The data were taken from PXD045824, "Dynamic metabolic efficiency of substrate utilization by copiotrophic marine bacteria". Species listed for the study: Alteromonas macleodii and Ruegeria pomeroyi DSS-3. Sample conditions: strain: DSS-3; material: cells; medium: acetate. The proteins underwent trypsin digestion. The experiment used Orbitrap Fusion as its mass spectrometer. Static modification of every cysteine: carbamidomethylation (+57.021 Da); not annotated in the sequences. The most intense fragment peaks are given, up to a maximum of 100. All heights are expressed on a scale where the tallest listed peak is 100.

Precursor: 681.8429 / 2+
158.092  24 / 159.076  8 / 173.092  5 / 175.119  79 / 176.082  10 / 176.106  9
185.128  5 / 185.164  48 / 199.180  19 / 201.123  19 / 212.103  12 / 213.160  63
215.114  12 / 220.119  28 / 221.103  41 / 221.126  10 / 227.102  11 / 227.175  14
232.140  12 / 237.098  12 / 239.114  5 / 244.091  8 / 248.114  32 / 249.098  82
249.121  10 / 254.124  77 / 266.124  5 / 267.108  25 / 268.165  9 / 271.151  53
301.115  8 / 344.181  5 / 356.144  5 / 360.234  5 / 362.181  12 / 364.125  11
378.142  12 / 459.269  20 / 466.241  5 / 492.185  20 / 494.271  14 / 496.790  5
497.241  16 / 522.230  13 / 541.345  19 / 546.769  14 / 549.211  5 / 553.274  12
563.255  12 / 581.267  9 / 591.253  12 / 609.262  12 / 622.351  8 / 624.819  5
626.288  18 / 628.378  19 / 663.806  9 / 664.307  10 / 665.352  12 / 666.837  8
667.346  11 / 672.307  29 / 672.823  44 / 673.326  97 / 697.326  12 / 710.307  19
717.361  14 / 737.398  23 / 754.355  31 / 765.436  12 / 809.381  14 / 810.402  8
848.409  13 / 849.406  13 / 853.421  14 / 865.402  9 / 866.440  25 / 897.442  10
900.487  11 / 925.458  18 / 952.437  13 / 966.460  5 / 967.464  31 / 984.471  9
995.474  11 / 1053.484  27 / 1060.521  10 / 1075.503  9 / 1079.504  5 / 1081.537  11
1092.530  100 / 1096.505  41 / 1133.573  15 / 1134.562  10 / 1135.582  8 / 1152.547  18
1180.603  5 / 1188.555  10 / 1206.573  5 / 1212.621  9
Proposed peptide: NRPEEALSSFGR
Assignment confidence: 0.99
Alternative assignments: nothing close
Error: +1.8 ppm
Matched intensity: 39%
Bonds covered: 11 of 11
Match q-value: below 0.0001
Peak annotations: 158.092 y1-NH3+; 175.119 y1+; 185.128 AL internal; 201.123 LS internal; 215.114 y2-NH3+; 227.102 PE internal; 232.140 y2+; 254.124 b2-NH3+; 271.151 b2+; 356.144 PEE internal; 362.181 y3-NH3+; 466.241 y4+; 497.241 b4+; 546.769 y10++; 553.274 y5+; 609.262 b5-NH3+; 624.819 y11++; 626.288 b5+; 673.326 precursor-NH3++; 697.326 b6+; 737.398 y7+; 810.402 b7+; 849.406 y8-NH3+; 866.440 y8+; 897.442 b8+; 966.460 b9-H2O+; 984.471 b9+; 995.474 y9+; 1075.503 y10-NH3+; 1092.530 y10+; 1188.555 b11+
Likely co-fragmented peptide: IIATLMGNADKGR, charge 2, m/z 680.37; its peaks: 227.175 b2+; 360.234 y3+; 717.361 y7+; 848.409 y8+; 1133.573 y11+